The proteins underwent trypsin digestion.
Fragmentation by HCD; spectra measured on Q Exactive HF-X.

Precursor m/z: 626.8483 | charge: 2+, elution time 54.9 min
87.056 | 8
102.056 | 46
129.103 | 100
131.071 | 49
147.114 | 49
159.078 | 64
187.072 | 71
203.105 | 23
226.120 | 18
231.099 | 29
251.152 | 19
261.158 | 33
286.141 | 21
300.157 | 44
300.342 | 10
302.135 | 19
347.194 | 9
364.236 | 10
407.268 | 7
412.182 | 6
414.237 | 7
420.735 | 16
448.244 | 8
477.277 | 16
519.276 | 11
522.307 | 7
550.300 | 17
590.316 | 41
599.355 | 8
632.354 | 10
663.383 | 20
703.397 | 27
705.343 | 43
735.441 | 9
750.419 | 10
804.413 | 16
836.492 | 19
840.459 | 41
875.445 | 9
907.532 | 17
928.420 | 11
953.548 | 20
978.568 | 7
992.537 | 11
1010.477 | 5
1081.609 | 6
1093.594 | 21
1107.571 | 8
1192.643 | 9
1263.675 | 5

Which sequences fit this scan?
DAILHLSLENK, 0.99

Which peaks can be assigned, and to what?
87.056 -> Imm-N, 102.056 -> Imm-E, 129.103 -> y1-H2O, 147.114 -> y1, 159.078 -> a2, 187.072 -> b2, 251.152 -> int LH, 261.158 -> y2, 300.157 -> b3, 364.236 -> int ILH, 420.735 -> y7++, 477.277 -> y8++, 522.307 -> a5, 550.300 -> b5, 590.316 -> y5, 663.383 -> b6, 703.397 -> y6, 750.419 -> b7, 840.459 -> y7, 953.548 -> y8, 992.537 -> b9

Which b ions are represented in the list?
b2, b3, b5, b6, b7 and b9.

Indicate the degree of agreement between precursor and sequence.
-0.2 ppm, based on a calculated m/z of 626.8484.

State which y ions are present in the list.
y1, y2, y5, y6, y7 and y8.